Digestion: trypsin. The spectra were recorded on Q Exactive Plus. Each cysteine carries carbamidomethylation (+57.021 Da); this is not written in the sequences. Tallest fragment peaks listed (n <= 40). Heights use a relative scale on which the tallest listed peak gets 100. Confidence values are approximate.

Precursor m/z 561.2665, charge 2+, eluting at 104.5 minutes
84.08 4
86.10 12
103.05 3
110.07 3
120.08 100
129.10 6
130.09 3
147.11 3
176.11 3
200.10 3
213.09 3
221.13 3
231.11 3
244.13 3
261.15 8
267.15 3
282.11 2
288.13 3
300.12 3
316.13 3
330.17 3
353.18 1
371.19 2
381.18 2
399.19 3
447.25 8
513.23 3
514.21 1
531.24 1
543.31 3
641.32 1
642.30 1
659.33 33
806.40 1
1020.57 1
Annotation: 147.11 = y1+, 261.15 = y2+, 447.25 = y4+, 659.33 = y6+, 330.17 = y6++, 806.40 = y7+, 316.13 = b3+, 129.10 = y1-H2O+, 130.09 = y1-NH3+, 244.13 = y2-NH3+, 641.32 = y6-H2O+, 642.30 = y6-NH3+, 288.13 = a3+, 213.09 = internal PD, 282.11 = internal PDS-H2O, 300.12 = internal PDS, 399.19 = internal PDSV, 513.23 = internal PDSVN, 84.08 = imm. K-NH3, 120.08 = imm. F
First choice: [-17.0265]-QGFFPDSVNK 0.99
PTMs: cyclisation to pyroglutamate on the N-terminus
Calculated monoisotopic mass: 1120.5189 Da
Mass error: -0.4 ppm
Bonds covered: 5 of 9
Neutral mass: 1120.518 Da